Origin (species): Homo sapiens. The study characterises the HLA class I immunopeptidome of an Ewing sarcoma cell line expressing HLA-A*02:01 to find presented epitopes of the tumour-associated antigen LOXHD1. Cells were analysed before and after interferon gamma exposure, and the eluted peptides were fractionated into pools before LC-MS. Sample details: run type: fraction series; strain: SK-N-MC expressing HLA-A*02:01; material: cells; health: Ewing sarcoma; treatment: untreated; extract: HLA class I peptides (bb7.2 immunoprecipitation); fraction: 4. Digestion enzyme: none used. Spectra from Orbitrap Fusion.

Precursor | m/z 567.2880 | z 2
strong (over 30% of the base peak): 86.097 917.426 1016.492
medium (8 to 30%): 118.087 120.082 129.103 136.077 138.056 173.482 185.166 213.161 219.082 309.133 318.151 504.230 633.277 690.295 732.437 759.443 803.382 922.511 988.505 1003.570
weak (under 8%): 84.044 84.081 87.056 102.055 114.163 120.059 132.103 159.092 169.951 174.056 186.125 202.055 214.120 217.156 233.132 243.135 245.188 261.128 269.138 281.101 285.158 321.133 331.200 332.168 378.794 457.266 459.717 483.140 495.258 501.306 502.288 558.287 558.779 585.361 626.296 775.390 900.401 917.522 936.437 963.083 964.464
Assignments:
y1 +V 118.087
y2 +V 217.156
y3 +N 331.200
y5 +GL 501.306
b2 +AM(+15.99) 219.082
b3 +V 318.151
b4 +W 504.230
b5 +E 633.277
b6 +G 690.295
b7 +L 803.382
b8 +N 917.426
b9 +V 1016.492
b6-CH4SO 626.296
b8-NH3 900.401
a7 775.390
a9 988.505
precursor-H2O++ 558.287
precursor-NH3++ 558.779
int(NV-CO) 186.125
int(NV) 214.120
int(GLN) 285.158
Imm-E-H2O 84.044
Imm-L/I 86.097
Imm-N 87.056
Imm-E 102.055
Imm-W 159.092
Leading candidate: AM(+15.99)VWEGLNVV - 0.99
Theoretical neutral mass: 1132.5587 Da
Matched intensity: 60%
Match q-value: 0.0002
Precursor neutral mass: 1132.561 Da